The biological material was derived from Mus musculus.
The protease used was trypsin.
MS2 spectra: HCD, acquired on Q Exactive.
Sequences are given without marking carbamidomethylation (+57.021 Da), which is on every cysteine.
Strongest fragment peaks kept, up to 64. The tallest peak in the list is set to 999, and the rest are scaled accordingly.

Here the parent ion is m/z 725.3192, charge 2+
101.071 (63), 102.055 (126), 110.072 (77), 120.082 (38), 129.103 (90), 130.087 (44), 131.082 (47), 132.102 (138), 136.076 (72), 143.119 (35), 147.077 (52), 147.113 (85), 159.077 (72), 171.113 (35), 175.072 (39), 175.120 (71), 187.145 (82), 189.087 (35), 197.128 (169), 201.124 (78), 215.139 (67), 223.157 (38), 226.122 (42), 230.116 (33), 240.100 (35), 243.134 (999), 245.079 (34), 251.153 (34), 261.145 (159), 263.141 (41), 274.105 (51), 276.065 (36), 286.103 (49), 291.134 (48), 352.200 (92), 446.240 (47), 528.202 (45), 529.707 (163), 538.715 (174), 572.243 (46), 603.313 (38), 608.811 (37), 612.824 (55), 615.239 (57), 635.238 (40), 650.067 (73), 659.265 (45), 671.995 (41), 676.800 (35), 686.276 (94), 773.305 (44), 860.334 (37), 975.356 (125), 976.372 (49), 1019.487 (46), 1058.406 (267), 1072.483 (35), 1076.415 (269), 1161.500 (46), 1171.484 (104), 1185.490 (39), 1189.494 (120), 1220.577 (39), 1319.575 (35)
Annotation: y1 +L 132.102; y2 +E 261.145; b2 +SS 175.072; b5 +ESH 528.202; b6 +S 615.239; b7 +A 686.276; b8 +S 773.305; b9 +S 860.334; b10 +D 975.356; b11 +T 1076.415; b11^2 538.715; b12 +I 1189.494; y2-H2O 243.134; b3-H2O 286.103; b11-H2O 1058.406; b11-H2O^2 529.707; b12-H2O 1171.484; a2 147.077; a12 1161.500; internal SA-CO 131.082; internal SA 159.077; internal TI-CO 187.145; internal TI-H2O 197.128; internal TI 215.139; E immonium 102.055; H immonium 110.072
Candidate: SSESHSASSDTIEL
Match confidence: 99%
Modifications: none | Explained intensity: 66% | Organism: Mus musculus